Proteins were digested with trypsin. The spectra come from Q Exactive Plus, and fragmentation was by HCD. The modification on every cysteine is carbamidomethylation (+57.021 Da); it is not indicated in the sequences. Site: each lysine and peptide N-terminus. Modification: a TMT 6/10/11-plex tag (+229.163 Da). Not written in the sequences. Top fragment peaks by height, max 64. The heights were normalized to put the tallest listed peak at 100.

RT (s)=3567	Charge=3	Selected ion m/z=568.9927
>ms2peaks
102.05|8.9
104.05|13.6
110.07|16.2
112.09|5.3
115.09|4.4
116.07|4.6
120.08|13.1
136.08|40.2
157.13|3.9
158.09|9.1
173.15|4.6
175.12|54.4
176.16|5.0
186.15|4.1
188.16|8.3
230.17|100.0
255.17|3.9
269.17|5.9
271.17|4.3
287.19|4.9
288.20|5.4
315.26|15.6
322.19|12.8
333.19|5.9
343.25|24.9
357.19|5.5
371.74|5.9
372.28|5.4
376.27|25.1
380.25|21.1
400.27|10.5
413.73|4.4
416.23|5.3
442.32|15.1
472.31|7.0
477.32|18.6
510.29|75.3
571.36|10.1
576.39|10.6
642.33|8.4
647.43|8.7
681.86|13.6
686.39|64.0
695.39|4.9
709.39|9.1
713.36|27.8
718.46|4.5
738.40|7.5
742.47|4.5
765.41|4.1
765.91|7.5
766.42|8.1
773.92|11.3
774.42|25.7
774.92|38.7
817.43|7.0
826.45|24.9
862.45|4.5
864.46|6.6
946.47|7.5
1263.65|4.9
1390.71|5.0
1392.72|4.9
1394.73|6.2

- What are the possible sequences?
  LVEDMENKIR - 99%

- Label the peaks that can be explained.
  whole tag	230.17
y_6++	510.29
b_4	686.39
y_1	175.12
b_1	343.25
y_4++	380.25
a_1	315.26
b_2	442.32
y_9++	681.86
imm. M	104.05
b_3	571.36
b_8++	709.39
y_1-NH3	158.09
imm. E	102.05
b_6	946.47
b_5	817.43
y_4-NH3++	371.74
y_2	288.20
imm. R-NH3	112.09
y_8	1263.65
y_4-NH3	742.47
y_2-NH3	271.17

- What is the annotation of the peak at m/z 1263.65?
  The ion y_8 accounts for m/z 1263.65: the last 8 residues (EDMENKIR), charge 1+.